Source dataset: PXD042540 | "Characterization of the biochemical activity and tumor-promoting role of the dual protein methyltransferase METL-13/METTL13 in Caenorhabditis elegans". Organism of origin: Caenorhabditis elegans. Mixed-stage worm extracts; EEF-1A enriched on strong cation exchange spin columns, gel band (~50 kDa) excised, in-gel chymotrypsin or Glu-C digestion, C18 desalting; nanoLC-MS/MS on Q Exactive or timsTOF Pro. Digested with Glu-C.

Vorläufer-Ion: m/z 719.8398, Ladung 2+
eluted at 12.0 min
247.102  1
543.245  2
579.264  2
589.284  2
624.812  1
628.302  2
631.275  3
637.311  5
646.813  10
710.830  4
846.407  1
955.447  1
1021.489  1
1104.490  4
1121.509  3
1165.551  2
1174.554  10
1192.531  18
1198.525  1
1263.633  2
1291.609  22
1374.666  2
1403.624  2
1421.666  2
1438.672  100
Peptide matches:
- [Delta:H(2)C(2)]-LTDQM[Oxidation]SKSSTAVE, probability 0.80
Observed mass: 1437.665 Da
Assignments: b5 at 631.275; b12-H2O++ at 637.311; prec-H2O++ at 710.830; b7 at 846.407; y9 at 955.447; b10-NH3 at 1104.490; b10 at 1121.509; b11-H2O at 1174.554; b11 at 1192.531; y11 at 1198.525; b12 at 1291.609; prec at 1438.672